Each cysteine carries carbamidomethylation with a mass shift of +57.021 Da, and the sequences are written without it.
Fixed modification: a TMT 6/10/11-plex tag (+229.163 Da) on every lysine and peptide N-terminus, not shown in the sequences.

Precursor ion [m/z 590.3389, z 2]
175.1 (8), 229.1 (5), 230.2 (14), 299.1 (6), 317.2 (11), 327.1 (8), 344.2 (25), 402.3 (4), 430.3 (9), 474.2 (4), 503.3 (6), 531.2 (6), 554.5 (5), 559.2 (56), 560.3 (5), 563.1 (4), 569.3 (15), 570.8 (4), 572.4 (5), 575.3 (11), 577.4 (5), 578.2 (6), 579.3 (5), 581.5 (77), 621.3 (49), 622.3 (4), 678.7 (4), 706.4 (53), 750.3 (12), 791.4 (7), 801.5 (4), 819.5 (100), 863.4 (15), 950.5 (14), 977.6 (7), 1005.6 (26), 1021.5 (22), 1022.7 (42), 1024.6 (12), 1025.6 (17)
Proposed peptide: SLEFIWR
Confidence: 99%
PTMs: only the fixed ones | Molecular formula: C54[13C]4H87N12[15N]O13 | Calculated monoisotopic mass: 1178.6651 Da | Intensity explained: 70% | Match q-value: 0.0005 | Source protein: Lysosomal alpha-mannosidase (PAPYR_630, A0ABQ8UYI2) | Protein positions: 211-217 | Neutral mass: 1178.663 Da
Peak identities: [(819.5, "b5"), (581.5, "prec-H2O^2"), (559.2, "b3"), (706.4, "b4"), (621.3, "y4"), (1005.6, "b6"), (344.2, "y2-NH3"), (863.4, "y6"), (750.3, "y5"), (317.2, "b1"), (430.3, "b2"), (175.1, "y1"), (977.6, "a6"), (791.4, "a5"), (531.2, "a3"), (560.3, "b3 M+1"), (474.2, "y3"), (622.3, "y4 M+1"), (402.3, "a2"), (801.5, "b5-H2O")]

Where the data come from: Material from Paratrimastix pyriformis was analysed. Sample details: material: cells; tmt channels: differential centrifugation subcellular fractions (LOPIT). Proteolytic enzyme: trypsin. Fragmentation was carried out by CID, with Orbitrap Fusion as the instrument. Fragments were measured at unit resolution, so match them within 0.5 m/z.